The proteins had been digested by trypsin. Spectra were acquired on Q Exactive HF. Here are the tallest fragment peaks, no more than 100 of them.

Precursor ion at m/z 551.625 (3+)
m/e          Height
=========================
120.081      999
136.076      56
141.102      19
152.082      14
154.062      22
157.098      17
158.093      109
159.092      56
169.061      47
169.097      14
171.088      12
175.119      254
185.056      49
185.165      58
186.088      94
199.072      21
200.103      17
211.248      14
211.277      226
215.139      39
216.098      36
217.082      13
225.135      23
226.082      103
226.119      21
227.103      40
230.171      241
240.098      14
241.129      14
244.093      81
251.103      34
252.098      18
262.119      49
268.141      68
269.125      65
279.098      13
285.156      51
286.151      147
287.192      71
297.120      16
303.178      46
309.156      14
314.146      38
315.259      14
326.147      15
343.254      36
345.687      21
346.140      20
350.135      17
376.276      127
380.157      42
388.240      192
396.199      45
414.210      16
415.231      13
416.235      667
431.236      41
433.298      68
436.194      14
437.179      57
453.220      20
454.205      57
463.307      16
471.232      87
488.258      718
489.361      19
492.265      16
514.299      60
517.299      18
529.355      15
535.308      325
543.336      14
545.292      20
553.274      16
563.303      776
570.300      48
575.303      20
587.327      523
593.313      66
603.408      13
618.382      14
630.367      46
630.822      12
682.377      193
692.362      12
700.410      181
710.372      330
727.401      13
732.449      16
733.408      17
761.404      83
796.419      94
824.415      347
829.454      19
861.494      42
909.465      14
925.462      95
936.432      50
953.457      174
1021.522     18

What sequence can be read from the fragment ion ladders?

A precursor at m/z 551.625 with charge 3+ means a neutral mass of 1651.853 Da.

y series, C-terminal residue first, counted from water plus a proton (19.018):
y1 175.119: +156.101 = R
y2 303.178: +128.059 = Q
y3 431.236: +128.058 = Q
y4 488.258: +57.022 = G
y5 587.327: +99.069 = V
y6 700.410: +113.083 = L/I
y7 829.454: +129.044 = E
Interval from the last y ion to the full peptide (MH+): 823.41 = a gap of unknown composition

Start at 1.007 (a proton) and follow the b series from the N-terminus:
b1 287.192: +286.185 = G with the terminal +229.16
b2 416.235: +129.043 = E
b3 563.303: +147.068 = F
b4 710.372: +147.069 = F
b5 824.415: +114.043 = N
b6 953.457: +129.042 = E

Result: (tmt)-GEFFNELVGQQR, 1651.852 Da (calculated). These steps cannot tell L from I.

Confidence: confident, 99%
Explained peaks:
* 175.12 = y(1)
* 303.18 = y(2)
* 431.24 = y(3)
* 488.26 = y(4)
* 587.33 = y(5)
* 700.41 = y(6)
* 829.45 = y(7)
* 415.23 = y(7)++
* 287.19 = b(1)
* 416.24 = b(2)
* 563.30 = b(3)
* 710.37 = b(4)
* 824.42 = b(5)
* 953.46 = b(6)
* 158.09 = y(1)-NH3
* 286.15 = y(2)-NH3
* 414.21 = y(3)-NH3
* 471.23 = y(4)-NH3
* 570.30 = y(5)-NH3
* 545.29 = b(3)-H2O
* 692.36 = b(4)-H2O
* 936.43 = b(6)-NH3
* 388.24 = a(2)
* 535.31 = a(3)
* 682.38 = a(4)
* 796.42 = a(5)
* 925.46 = a(6)
* 157.10 = int VG
* 186.09 = int GQ
* 216.10 = int NE-CO
* 226.08 = int NE-H2O
* 244.09 = int NE
* 262.12 = int FN
* 285.16 = int VGQ
* 314.15 = int GQQ
* 120.08 = immonium F
* 230.17 = intact tag